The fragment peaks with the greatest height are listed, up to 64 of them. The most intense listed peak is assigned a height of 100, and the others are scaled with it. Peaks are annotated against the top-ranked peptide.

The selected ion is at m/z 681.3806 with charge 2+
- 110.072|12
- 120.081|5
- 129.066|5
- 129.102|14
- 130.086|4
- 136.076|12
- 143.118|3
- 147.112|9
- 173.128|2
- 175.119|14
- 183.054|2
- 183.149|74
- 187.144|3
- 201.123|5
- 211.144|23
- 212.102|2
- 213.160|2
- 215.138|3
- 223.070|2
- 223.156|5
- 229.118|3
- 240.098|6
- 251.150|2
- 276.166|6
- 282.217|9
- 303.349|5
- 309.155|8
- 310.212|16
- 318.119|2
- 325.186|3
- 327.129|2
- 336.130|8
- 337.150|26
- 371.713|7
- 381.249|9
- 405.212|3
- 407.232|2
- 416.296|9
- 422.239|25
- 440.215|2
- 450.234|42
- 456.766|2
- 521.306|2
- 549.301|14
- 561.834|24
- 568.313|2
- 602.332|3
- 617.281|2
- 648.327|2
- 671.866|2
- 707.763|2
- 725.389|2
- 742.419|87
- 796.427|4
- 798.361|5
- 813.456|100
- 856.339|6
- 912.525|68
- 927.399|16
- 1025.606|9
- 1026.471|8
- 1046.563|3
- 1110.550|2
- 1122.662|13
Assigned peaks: 175.119 = y1; 416.296 = y3; 742.419 = y6; 371.713 = y6^2; 813.456 = y7; 407.232 = y7^2; 912.525 = y8; 456.766 = y8^2; 1025.606 = y9; 1122.662 = y10; 561.834 = y10^2; 240.098 = b2; 337.150 = b3; 450.234 = b4; 549.301 = b5; 725.389 = y6-NH3; 796.427 = y7-NH3; 223.070 = b2-NH3; 602.332 = b6-H2O; 212.102 = a2; 309.155 = a3; 422.239 = a4; 521.306 = a5; 183.149 = int. PI-CO; 201.123 = int. DI-CO; 211.144 = int. PI; 213.160 = int. IV; 229.118 = int. DI; 310.212 = int. PIV; 327.129 = int. PND; 381.249 = int. PIVA; 440.215 = int. PNDI
ID: [Gln->pyro-Glu]-QQPIVAPNDIKR, 99%
PTMs: cyclisation to pyroglutamate on the N-terminus
Molecular formula: C60H100N18O18
Theoretical neutral mass: 1360.7463 Da
Explained intensity: 78%
Cleavages seen: 7 of 11
Observed mass: 1360.747 Da

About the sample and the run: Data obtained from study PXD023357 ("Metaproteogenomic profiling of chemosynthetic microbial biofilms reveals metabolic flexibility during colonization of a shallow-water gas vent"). Digestion: trypsin.